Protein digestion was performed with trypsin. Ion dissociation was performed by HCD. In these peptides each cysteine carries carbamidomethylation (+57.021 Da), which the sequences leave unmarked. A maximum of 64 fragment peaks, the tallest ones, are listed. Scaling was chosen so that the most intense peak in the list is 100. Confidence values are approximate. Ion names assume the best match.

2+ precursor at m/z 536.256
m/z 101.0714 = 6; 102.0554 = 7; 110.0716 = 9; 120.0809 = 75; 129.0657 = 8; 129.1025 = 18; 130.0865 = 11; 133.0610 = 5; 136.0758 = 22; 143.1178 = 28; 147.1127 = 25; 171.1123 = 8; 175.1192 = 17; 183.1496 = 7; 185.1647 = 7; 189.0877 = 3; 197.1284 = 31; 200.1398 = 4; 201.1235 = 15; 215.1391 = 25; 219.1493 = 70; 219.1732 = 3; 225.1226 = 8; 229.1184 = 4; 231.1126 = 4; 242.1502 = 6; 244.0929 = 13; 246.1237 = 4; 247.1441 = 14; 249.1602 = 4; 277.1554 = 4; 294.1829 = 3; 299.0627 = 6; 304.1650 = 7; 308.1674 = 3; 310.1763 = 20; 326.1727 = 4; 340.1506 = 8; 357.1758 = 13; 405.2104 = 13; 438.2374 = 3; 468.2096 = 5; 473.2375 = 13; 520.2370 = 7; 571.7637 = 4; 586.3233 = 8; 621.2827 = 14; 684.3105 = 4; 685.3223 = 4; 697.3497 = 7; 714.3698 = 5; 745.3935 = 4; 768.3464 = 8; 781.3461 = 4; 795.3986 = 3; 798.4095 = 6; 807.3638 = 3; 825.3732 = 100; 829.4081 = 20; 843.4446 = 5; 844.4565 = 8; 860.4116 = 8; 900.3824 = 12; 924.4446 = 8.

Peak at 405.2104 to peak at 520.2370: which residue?
Here the gap is 115.0266, a match for aspartate (D) with its residue mass of 115.0269.

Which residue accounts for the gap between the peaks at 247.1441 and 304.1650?
Gap 57.0209: glycine (G), residue mass 57.0215.

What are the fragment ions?
175.1192 y1+ | 405.2104 y3+ | 520.2370 y4+ | 621.2827 y5+ | 825.3732 y7+ | 924.4446 y8+ | 247.1441 b2+ | 304.1650 b3+ | 768.3464 b7+ | 807.3638 y7-H2O+ | 219.1493 a2+ | 102.0554 imm(E) | 120.0809 imm(F)

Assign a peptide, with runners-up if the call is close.
FVGFTDTER (prob. 0.99)

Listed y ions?
y1, y3, y4, y5, y7 and y8.

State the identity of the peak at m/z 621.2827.
m/z 621.2827 is y5+: the last 5 residues (TDTER), charge 1+.